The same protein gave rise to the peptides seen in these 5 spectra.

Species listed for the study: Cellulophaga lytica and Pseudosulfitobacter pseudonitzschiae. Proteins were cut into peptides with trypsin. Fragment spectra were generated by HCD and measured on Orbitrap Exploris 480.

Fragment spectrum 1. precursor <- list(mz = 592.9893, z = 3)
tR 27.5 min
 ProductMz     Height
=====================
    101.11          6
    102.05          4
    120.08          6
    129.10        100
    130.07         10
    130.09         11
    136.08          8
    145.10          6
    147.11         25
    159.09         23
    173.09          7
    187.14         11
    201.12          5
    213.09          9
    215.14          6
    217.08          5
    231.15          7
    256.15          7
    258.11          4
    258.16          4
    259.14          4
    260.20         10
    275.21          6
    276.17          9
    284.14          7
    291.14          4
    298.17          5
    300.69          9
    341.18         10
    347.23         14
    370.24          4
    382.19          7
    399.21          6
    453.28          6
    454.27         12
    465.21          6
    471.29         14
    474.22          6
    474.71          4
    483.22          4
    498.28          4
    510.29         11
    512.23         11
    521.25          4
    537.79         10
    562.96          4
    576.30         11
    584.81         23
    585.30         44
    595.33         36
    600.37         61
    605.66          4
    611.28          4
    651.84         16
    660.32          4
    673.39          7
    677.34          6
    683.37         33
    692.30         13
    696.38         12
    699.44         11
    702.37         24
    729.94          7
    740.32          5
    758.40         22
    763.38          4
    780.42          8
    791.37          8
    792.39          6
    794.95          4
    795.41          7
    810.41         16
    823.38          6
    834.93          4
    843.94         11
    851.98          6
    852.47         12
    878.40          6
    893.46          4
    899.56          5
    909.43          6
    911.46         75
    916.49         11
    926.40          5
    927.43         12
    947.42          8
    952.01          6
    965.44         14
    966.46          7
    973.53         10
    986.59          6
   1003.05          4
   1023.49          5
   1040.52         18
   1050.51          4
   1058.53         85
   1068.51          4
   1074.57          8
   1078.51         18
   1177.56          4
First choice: DYREQVSSLVPDKIK
Match confidence: 99%
Lower-ranked matches: none found
Marked peaks: imm(K) = 101.11, imm(E) = 102.05, y1-H2O = 129.10, y1-NH3 = 130.09, imm(Y) = 136.08, y1 = 147.11, y2 = 260.20, y5++ = 300.69, b8++ = 483.22, y5 = 600.37, b5 = 692.30, y6 = 699.44, a6 = 763.38, b6 = 791.37, b7 = 878.40, y8 = 899.56, b8-H2O = 947.42, b8 = 965.44, y9 = 986.59, b9 = 1078.51
Probably co-isolated: KFTNWYSLK, 2+, precursor 593.82. Ions: b2 = 276.17, y3 = 347.23, y4 = 510.29, b5 = 677.34, y5 = 696.38, y6 = 810.41, y7 = 911.46, b7 = 927.43, b8 = 1040.52, y8 = 1058.53

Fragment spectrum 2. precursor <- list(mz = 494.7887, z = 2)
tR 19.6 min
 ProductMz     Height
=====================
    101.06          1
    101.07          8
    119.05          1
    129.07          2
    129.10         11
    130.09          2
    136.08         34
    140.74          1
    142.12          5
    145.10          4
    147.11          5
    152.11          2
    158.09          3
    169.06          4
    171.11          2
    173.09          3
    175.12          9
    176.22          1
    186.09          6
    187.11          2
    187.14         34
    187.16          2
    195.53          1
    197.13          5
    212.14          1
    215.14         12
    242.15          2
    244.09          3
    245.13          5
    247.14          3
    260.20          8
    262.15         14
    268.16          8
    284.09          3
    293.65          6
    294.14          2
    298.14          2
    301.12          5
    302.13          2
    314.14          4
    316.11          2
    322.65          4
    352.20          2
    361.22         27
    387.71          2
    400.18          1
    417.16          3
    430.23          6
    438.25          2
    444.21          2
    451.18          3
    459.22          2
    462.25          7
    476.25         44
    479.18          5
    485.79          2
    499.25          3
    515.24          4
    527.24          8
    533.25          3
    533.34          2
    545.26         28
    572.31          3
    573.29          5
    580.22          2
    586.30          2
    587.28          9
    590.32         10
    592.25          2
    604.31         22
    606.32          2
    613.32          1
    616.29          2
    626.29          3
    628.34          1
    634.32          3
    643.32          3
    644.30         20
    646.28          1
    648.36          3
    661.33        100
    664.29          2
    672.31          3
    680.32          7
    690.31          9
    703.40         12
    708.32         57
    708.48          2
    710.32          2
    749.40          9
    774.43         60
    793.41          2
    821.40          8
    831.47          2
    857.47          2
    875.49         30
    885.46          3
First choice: ITALQSDIK
Match confidence: 99%
Lower-ranked matches: none found
Marked peaks: imm(Q) = 101.07, y1-H2O = 129.10, y1-NH3 = 130.09, y1 = 147.11, a2 = 187.14, b2-H2O = 197.13, b2 = 215.14, y2 = 260.20, b3-H2O = 268.16, y6++ = 352.20, y8++ = 438.25, y4 = 462.25, p-H2O++ = 485.79, y5-H2O = 572.31, y5-NH3 = 573.29, y5 = 590.32, y6 = 703.40, y7 = 774.43, y8-H2O = 857.47, y8 = 875.49
Probably co-isolated: KTAEDYLGQDVSR, 3+, precursor 494.58. Ions: y1 = 175.12, y2 = 262.15, y3 = 361.22, b4 = 430.23, y4 = 476.25, b5 = 545.26, y5 = 604.31, y6 = 661.33, b6 = 708.32, b7 = 821.40

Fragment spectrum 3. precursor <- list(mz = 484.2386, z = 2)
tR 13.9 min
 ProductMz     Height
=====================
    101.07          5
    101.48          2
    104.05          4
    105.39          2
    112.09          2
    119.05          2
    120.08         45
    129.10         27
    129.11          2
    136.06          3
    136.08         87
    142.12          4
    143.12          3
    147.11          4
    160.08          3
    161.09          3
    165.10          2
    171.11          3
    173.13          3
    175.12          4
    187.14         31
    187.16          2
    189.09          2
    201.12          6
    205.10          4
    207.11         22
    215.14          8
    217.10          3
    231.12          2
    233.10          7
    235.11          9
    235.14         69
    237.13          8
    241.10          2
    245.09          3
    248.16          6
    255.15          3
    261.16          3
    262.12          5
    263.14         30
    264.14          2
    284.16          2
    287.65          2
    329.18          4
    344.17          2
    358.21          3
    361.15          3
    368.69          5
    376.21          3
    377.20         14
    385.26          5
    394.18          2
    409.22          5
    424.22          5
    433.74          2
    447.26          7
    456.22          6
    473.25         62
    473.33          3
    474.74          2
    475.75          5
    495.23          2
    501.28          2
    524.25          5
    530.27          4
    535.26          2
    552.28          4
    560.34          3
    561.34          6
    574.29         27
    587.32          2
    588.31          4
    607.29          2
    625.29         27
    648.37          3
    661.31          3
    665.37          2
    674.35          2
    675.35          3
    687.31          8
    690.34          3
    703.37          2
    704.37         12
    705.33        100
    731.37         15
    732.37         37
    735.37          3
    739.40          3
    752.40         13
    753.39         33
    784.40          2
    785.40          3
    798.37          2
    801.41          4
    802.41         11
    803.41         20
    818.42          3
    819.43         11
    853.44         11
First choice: YVMTPGSGR
Match confidence: 90%
Lower-ranked matches: none found
Marked peaks: imm(M) = 104.05, imm(R-NH3) = 112.09, imm(R) = 129.11, imm(Y) = 136.08, y1 = 175.12, int. MT-CO = 205.10, int. VM = 231.12, int. MT = 233.10, a2 = 235.14, y5++ = 237.13, b2 = 263.14, y6++ = 287.65, y7-H2O++ = 344.17, b3 = 394.18, y5-NH3 = 456.22, y5 = 473.25, b4 = 495.23, y6 = 574.29, y7 = 705.33
Probably co-isolated: ITSIQYNK, 2+, precursor 483.77. Ions: y1 = 147.11, b2 = 215.14, y2 = 261.16, y3 = 424.22, y4 = 552.28, y5 = 665.37, y6 = 752.40, y7 = 853.44

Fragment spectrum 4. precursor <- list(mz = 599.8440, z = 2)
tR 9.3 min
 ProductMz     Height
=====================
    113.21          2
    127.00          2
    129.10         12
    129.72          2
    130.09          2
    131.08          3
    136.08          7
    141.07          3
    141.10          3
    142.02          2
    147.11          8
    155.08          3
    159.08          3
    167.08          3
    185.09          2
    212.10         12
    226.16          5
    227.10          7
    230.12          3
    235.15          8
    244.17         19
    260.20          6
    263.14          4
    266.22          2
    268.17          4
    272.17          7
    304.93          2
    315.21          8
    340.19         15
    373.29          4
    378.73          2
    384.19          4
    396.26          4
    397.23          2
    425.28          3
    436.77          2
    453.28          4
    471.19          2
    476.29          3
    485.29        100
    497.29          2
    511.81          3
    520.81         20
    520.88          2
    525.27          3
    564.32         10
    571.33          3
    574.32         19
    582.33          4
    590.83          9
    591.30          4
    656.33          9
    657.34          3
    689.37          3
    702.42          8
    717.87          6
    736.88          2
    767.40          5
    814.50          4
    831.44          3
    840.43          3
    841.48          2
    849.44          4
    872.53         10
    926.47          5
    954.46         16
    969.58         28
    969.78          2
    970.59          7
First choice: ASAPGLKPVSGSK
Match confidence: 99%
Lower-ranked matches: none found
Marked peaks: y1-H2O = 129.10, y1-NH3 = 130.09, a2 = 131.08, b2-H2O = 141.07, y1 = 147.11, int. PG = 155.08, b2 = 159.08, b3-H2O = 212.10, int. KP = 226.16, b3 = 230.12, int. PGL = 268.17, b5 = 384.19, int. PGLK = 396.26, y9++ = 436.77, y10-H2O++ = 476.29, y10++ = 485.29, y11-H2O++ = 511.81, y11++ = 520.81, y12++ = 564.32, y6 = 574.32, p-H2O++ = 590.83, y7 = 702.42, y9 = 872.53, y10 = 969.58

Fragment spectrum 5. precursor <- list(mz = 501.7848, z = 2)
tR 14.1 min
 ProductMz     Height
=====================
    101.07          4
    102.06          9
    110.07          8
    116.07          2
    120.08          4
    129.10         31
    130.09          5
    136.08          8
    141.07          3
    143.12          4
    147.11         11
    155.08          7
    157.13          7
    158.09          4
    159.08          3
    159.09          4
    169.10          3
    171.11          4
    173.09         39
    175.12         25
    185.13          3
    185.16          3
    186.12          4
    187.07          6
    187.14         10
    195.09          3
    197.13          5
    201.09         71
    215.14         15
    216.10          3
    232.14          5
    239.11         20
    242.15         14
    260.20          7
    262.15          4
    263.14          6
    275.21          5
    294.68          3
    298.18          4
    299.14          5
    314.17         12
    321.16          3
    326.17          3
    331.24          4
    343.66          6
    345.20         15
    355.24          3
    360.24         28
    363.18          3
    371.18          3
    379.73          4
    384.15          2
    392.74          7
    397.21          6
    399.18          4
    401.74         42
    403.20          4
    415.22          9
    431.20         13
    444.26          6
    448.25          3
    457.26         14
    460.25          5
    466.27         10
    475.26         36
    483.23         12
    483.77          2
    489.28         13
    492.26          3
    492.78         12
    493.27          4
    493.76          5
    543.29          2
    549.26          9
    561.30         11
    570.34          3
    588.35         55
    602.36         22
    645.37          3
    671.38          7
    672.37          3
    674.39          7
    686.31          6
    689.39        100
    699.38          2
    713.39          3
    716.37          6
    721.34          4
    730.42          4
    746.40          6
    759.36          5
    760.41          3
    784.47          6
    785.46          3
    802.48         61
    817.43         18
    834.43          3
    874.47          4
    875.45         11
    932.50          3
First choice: AELTLDGRK
Match confidence: 99%
Lower-ranked matches: none found
Marked peaks: imm(E) = 102.06, y1-H2O = 129.10, y1-NH3 = 130.09, y1 = 147.11, a2 = 173.09, int. LT-CO = 187.14, int. LT-H2O = 197.13, b2 = 201.09, int. LT = 215.14, y5++ = 294.68, b3 = 314.17, y6++ = 345.20, y3 = 360.24, y7-H2O++ = 392.74, b4-H2O = 397.21, y7++ = 401.74, b4 = 415.22, y8++ = 466.27, y4 = 475.26, p-H2O++ = 492.78, p-NH3++ = 493.27, y5-H2O = 570.34, y5 = 588.35, y6-H2O = 671.38, y6-NH3 = 672.37, y6 = 689.39, y7-H2O = 784.47, y7-NH3 = 785.46, y7 = 802.48

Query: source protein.
Gliding motility-associated protein GldM (Celly_0757, F0RCB2, Cellulophaga lytica).

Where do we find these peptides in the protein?
DYREQVSSLVPDKIK (142-156), ITALQSDIK (199-207), AELTLDGRK (266-274), ASAPGLKPVSGSK (364-376), YVMTPGSGR (377-385).

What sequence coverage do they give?
The sequence coverage is 55 of 519 residues, equal to 11%.